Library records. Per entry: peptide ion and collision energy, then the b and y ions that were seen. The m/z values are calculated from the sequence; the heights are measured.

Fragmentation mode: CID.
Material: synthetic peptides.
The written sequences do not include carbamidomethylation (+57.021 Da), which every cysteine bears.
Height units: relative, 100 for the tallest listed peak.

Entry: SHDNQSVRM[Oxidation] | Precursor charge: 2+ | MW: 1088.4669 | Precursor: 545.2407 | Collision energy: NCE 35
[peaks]
924.428 Th, 7 b8
865.383 Th, 100 y7
768.327 Th, 14 b7
750.356 Th, 45 y6
669.259 Th, 6 b6
636.313 Th, 10 y5
582.227 Th, 18 b5
508.255 Th, 31 y4
501.725 Th, 37 y8^2+
462.718 Th, 43 b8^2+
454.168 Th, 15 b4
433.195 Th, 1 y7^2+
421.223 Th, 10 y3
375.682 Th, 1 y6^2+
340.125 Th, 26 b3
335.133 Th, 1 b6^2+
322.154 Th, 36 y2
318.660 Th, 1 y5^2+
225.098 Th, 70 b2
166.053 Th, 3 y1

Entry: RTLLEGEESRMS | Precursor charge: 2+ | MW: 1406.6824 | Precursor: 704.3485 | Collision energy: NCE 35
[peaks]
1251.589 Th, 15 y11
1171.607 Th, 1 b10
1150.541 Th, 8 y10
1037.457 Th, 9 y9
1015.505 Th, 8 b9
928.473 Th, 78 b8
924.373 Th, 8 y8
799.431 Th, 37 b7
795.330 Th, 54 y7
738.309 Th, 2 y6
670.388 Th, 12 b6
651.827 Th, 52 b11^2+
626.298 Th, 4 y11^2+
613.367 Th, 49 b5
609.266 Th, 21 y5
586.307 Th, 72 b10^2+
519.232 Th, 3 y9^2+
508.256 Th, 10 b9^2+
484.324 Th, 55 b4
480.223 Th, 72 y4
400.219 Th, 8 b7^2+
398.169 Th, 4 y7^2+
393.191 Th, 8 y3
371.240 Th, 100 b3
258.156 Th, 8 b2
237.090 Th, 4 y2

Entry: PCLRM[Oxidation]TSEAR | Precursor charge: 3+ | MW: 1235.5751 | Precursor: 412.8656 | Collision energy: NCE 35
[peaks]
866.415 Th, 1 y7
862.391 Th, 1 b7
775.359 Th, 1 b6
710.314 Th, 2 y6
674.311 Th, 1 b5
570.268 Th, 100 y9^2+
563.278 Th, 5 y5
496.220 Th, 41 b8^2+
490.253 Th, 74 y8^2+
462.231 Th, 10 y4
433.711 Th, 13 y7^2+
431.699 Th, 5 b7^2+
388.183 Th, 7 b6^2+
375.199 Th, 10 y3
371.175 Th, 10 b3
355.661 Th, 5 y6^2+
337.659 Th, 9 b5^2+
282.143 Th, 2 y5^2+
264.142 Th, 7 b4^2+
258.091 Th, 16 b2
246.156 Th, 50 y2
188.103 Th, 1 y3^2+
175.119 Th, 8 y1